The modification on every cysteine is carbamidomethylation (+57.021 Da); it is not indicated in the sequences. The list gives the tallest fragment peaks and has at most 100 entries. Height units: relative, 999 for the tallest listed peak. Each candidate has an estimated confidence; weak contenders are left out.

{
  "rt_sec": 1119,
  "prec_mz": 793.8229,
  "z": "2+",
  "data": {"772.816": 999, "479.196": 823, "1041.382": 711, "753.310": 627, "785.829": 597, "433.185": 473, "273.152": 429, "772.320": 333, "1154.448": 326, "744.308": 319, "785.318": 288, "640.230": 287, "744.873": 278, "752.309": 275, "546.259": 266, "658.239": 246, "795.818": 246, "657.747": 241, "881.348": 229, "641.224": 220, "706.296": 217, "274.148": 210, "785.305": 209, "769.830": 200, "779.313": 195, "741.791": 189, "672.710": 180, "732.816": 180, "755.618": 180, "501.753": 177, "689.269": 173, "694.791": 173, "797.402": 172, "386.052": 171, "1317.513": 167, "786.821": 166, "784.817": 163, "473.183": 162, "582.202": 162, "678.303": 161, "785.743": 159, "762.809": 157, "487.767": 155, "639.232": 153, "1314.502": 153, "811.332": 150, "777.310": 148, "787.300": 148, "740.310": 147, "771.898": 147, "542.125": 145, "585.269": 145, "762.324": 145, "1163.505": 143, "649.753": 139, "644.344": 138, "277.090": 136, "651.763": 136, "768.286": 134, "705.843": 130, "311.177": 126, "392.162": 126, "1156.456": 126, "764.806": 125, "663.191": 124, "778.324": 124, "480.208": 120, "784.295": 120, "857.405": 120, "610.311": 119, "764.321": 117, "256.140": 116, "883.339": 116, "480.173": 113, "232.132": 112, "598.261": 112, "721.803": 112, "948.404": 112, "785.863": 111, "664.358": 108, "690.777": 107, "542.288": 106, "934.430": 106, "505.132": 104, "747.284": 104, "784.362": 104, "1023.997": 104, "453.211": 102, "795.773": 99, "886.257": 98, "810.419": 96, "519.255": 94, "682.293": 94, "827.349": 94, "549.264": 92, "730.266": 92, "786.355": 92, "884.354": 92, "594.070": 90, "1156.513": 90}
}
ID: TK[+43.0058]CICELCSCGR (prob. 50%); else [+43.0058]-TKCICELCSCGR (prob. 40%)
Neutral mass: 1585.631 Da
Annotation under the best match:
| m/z | ion |
|---|---|
| 392.162 | y(3) |
| 479.196 | y(4) |
| 639.232 | y(5) |
| 752.309 | y(6) |
| 881.348 | y(7) |
| 1041.382 | y(8) |
| 1154.448 | y(9) |
| 1314.502 | y(10) |
| 657.747 | y(10) 2+ |
| 273.152 | b(2) |
| 433.185 | b(3) |
| 546.259 | b(4) |
| 706.296 | b(5) |
| 948.404 | b(7) |
| 689.269 | b(5)-NH3 |
| 678.303 | a(5) |
| 784.817 | precursor-H2O 2+ |
| 785.318 | precursor-NH3 2+ |

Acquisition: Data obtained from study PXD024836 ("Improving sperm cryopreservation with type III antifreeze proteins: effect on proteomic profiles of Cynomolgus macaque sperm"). The sample: organism: Macaca fascicularis; material: sperm. The peptides result from digestion with trypsin. The measurements were made on timsTOF Pro.